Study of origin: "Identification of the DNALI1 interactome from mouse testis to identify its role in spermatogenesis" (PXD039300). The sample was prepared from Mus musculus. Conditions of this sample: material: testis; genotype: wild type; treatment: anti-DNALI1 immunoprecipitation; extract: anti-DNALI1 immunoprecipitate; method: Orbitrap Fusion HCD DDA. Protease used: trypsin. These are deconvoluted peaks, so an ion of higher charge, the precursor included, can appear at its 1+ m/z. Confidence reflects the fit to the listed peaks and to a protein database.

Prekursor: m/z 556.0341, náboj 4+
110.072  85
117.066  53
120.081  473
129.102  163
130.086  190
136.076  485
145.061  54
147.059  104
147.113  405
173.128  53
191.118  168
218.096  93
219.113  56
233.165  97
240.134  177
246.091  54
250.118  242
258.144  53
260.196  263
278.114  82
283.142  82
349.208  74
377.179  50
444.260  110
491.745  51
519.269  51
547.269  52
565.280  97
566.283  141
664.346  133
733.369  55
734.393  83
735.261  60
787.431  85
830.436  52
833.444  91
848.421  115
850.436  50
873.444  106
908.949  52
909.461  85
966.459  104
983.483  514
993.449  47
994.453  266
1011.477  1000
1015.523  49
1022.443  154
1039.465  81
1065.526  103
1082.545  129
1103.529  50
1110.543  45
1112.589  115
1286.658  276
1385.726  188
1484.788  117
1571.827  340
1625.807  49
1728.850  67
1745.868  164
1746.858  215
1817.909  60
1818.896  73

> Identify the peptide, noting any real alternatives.
GSLFAC[Propionamide]SVVHEGLHNHLTTK
Confidence: 85%

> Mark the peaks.
110.072 H immonium; 117.066 a2; 120.081 F immonium; 129.102 y1-H2O; 130.086 y1-NH3; 145.061 b2; 147.113 y1; 240.134 b3-H2O; 258.144 b3; 349.208 y3; 734.393 y13-NH3++; 873.444 y15++; 908.949 y16++; 1082.545 y19++; 1286.658 y11; 1385.726 y12; 1484.788 y13; 1571.827 y14; 1728.850 y15-NH3; 1745.868 y15; 1746.858 y15 M+1

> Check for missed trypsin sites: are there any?
None were missed.

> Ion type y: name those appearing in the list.
y1, y3, y11, y12, y13, y14, y15, y16 and y19.